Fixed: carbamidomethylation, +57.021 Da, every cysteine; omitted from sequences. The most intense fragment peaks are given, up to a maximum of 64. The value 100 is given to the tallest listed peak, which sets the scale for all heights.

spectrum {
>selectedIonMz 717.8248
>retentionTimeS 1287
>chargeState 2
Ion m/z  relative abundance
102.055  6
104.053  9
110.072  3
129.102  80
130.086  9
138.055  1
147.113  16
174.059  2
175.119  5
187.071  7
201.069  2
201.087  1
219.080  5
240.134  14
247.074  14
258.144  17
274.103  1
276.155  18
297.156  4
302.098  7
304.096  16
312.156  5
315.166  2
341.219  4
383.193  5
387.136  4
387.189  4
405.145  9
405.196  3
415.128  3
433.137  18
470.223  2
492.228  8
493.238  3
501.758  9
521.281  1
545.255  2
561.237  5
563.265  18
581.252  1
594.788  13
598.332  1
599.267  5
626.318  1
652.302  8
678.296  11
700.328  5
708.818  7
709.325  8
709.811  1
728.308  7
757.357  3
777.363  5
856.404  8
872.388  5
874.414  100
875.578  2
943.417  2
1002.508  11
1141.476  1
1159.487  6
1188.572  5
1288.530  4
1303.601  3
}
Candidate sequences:
  MDGEKPVDASEEK, probability 99%
Mods: none | Molecular formula: C58H95N15O25S | Calculated monoisotopic mass: 1433.6344 Da | Precursor error: +0.4 ppm | Cleavages seen: 12 of 12 | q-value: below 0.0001 | Protein's organism: Mus musculus | Neutral mass: 1433.635 Da | Order not fixed by the main ion series: none
Labelled peaks: E immonium (102.06), M immonium (104.05), y1-H2O (129.10), y1-NH3 (130.09), y1 (147.11), int GE (187.07), a2 (219.08), b2 (247.07), y2-H2O (258.14), int DAS (274.10), y2 (276.16), int GEK-H2O (297.16), int DGE (302.10), b3 (304.10), int PVD (312.16), int GEK (315.17), int PVDA (383.19), y3-H2O (387.19), a4 (405.15), y3 (405.20), b4-H2O (415.13), b4 (433.14), int PVDAS (470.22), y4 (492.23), y9-NH3(2+) (493.24), y9(2+) (501.76), y5-H2O (545.26), b5 (561.24), y5 (563.27), y11(2+) (594.79), int PVDASE (599.27), y12(2+) (652.30), y6 (678.30), parent-H2O(2+) (708.82), parent-H2O(2+) 13C (709.33), b7 (757.36), y7 (777.36), y8-H2O (856.40), b8 (872.39), y8 (874.41), b9 (943.42), y9 (1002.51), b11-H2O (1141.48), b11 (1159.49), y11 (1188.57), b12 (1288.53), y12 (1303.60)

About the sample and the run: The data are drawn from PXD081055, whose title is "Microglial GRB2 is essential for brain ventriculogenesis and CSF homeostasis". Sample from Mus musculus. The study asks how loss of the adaptor protein GRB2 in microglia affects brain development and cerebrospinal fluid homeostasis. Whole brains from control (Grb2 fl/fl) mice and hydrocephalic mice with microglia-specific Grb2 deletion (Cx3cr1-Cre Grb2 fl/fl) were compared by label-free proteomics. Cleavage enzyme: trypsin. MS instrument: Q Exactive Plus | fragmentation: HCD.